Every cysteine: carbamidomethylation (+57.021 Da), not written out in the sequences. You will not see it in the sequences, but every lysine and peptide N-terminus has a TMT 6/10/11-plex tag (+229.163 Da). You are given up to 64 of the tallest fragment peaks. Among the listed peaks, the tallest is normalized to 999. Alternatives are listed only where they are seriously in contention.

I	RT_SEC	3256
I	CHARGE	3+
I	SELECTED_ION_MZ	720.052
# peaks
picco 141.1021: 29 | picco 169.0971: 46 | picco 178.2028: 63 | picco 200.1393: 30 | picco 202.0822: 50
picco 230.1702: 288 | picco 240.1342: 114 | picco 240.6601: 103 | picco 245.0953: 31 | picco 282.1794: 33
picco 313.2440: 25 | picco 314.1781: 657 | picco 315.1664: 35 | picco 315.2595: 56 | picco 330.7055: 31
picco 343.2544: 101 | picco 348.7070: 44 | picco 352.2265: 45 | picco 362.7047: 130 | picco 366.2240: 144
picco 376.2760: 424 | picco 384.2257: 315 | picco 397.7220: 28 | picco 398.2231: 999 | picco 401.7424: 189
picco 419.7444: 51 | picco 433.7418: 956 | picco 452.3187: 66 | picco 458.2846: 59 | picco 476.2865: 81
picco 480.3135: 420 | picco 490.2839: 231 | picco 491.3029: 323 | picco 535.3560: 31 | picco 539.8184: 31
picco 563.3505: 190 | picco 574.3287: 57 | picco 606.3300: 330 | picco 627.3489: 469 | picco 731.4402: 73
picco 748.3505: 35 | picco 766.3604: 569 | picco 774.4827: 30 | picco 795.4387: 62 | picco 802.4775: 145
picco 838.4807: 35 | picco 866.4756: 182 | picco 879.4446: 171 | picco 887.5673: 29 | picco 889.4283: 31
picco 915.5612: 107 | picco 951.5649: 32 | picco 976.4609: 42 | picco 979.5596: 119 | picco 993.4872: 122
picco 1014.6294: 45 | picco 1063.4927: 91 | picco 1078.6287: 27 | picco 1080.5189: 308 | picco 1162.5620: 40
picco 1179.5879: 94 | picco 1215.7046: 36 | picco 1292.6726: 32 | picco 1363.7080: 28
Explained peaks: 141.1021 [internal PA-CO] | 169.0971 [internal PA] | 202.0822 [internal SN] | 230.1702 [whole tag] | 240.1342 [internal PAA] | 240.6601 [b2^2+] | 245.0953 [internal M(ox)P] | 314.1781 [b3^2+] | 315.1664 [internal SNL] | 315.2595 [a1] | 343.2544 [b1] | 362.7047 [b4^2+] | 376.2760 [y1] | 398.2231 [b5^2+] | 433.7418 [b6^2+] | 452.3187 [a2] | 480.3135 [b2] | 490.2839 [b7^2+] | 491.3029 [y2] | 539.8184 [b8^2+] | 563.3505 [b3-CH4SO] | 574.3287 [b9-H2O^2+] | 606.3300 [y3] | 627.3489 [b3] | 731.4402 [b5-CH4SO] | 748.3505 [y4-H2O] | 766.3604 [y4] | 795.4387 [b5] | 802.4775 [b6-CH4SO] | 838.4807 [a6] | 866.4756 [b6] | 879.4446 [y5] | 915.5612 [b7-CH4SO] | 951.5649 [a7] | 976.4609 [y6-NH3] | 979.5596 [b7] | 993.4872 [y6] | 1014.6294 [b8-CH4SO] | 1063.4927 [y7-NH3] | 1078.6287 [b8] | 1080.5189 [y7] | 1162.5620 [y8-NH3] | 1179.5879 [y8] | 1215.7046 [b10-CH4SO] | 1292.6726 [y9] | 1363.7080 [y10]
Plausible peptides:
#1 IHM(ox)PAALVSNLCDDK	99%
PTMs: oxidation on M3 | Chemical formula: C87[13C]8H158N22[15N]2O28S2 | Monoisotopic mass: 2157.1328 Da | Bonds covered: 14 of 14 | Protein's organism: Mus musculus | Precursor neutral mass: 2157.134 Da | Order not fixed by the main ion series: none

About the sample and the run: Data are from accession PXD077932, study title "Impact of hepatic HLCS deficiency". The sample material stems from Mus musculus. Sample details: run type: fraction series; material: liver; genotype: Hlcs floxed; time: 24 h fasted; tmt mix: eGFP-injected control and iCre-injected Hlcs liver knockout; fraction: 6. Peptides were produced with trypsin as the protease. Fragmentation was carried out by HCD, with Orbitrap Fusion Lumos as the instrument.